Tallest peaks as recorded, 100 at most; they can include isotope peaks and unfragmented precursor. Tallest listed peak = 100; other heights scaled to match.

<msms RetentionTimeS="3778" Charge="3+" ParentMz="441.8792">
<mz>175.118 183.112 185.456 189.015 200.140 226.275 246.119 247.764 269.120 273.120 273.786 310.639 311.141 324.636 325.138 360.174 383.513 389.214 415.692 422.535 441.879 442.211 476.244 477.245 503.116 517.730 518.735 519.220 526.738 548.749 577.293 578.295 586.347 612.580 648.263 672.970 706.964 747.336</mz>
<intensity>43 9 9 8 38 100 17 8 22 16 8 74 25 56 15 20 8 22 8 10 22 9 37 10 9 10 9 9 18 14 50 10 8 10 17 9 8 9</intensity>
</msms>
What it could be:
#1 NLPGVEVTSVDR and a calcium ion in place of two protons (+37.947 Da), position not fixed by the fragments (prob. 90%)
Source protein: Large ribosomal subunit protein uL4 C-terminal domain-containing protein (CHLRE_09g397697v5, A8J0I0); Protein positions: 223-234; Neutral mass: 1322.616 Da
Peak identities: [(175.118, "y1"), (389.214, "y3"), (476.244, "y4"), (577.293, "y5"), (548.749, "y10^2"), (648.263, "b6"), (747.336, "b7"), (273.120, "y2-NH3"), (200.140, "a2"), (441.879, "prec^3"), (442.211, "prec^3 13C"), (477.245, "y4 13C"), (578.295, "y5 13C")]

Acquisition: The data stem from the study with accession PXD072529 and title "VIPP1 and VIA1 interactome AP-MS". Species in the dataset: Synechocystis sp. PCC 6803 and Chlamydomonas reinhardtii. Conditions of this sample: extract: co-immunoprecipitation eluate, in-gel trypsin digest. The digesting enzyme was trypsin. Fragmentation by HCD.